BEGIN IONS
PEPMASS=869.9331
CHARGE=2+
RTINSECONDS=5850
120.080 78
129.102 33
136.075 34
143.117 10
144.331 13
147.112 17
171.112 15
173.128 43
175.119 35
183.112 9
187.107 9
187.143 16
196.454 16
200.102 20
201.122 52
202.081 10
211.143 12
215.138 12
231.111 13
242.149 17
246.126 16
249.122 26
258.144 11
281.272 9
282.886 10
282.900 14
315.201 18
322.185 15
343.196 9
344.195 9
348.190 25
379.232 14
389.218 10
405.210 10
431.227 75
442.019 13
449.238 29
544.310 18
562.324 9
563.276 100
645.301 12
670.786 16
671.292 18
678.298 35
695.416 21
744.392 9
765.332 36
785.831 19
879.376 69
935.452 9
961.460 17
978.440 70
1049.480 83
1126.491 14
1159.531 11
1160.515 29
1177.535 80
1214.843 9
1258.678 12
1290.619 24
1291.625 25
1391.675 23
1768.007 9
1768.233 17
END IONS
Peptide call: SLFTIQAVNSN(deam)GTTER
ID confidence: 99%
Alternative assignments: none found
Formula: C73H119N21O28
Precursor error: -1.0 ppm
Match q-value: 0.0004
Protein match: ubiquitinyl hydrolase 1 (USP11, A0A671YQR4)
Protein positions: 720-735
Observed mass: 1737.852 Da
Residues whose order the peaks leave open: S1-L2, G12-T13, T14-E15
Annotated peaks:
563.276,y5
1049.480,y10
1177.535,y11
120.080,immonium F
431.227,b4-H2O
978.440,y9
879.376,y8
201.122,b2
173.128,a2
765.332,y7
175.119,y1
678.298,y6
449.238,b4
1160.515,y11-NH3
249.122,internal FT
1291.625,y12 13C
348.190,b3
1290.619,y12
1391.675,y13
200.102,internal QA
544.310,b5-H2O
242.149,internal IQ
187.143,internal TI-CO
171.112,internal AV
231.111,internal FT-H2O
215.138,internal TI
1159.531,y11-H2O
405.210,y3
202.081,internal NS
143.117,internal AV-CO
183.112,b2-H2O
744.392,b7-NH3
343.196,internal TIQ
562.324,b5

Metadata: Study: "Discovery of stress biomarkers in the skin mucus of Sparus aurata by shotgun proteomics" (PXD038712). The specimen is from Sparus aurata. Sample conditions: material: skin mucus; treatment: repeated net-handling. For digestion, trypsin was used. Instrument: Q Exactive.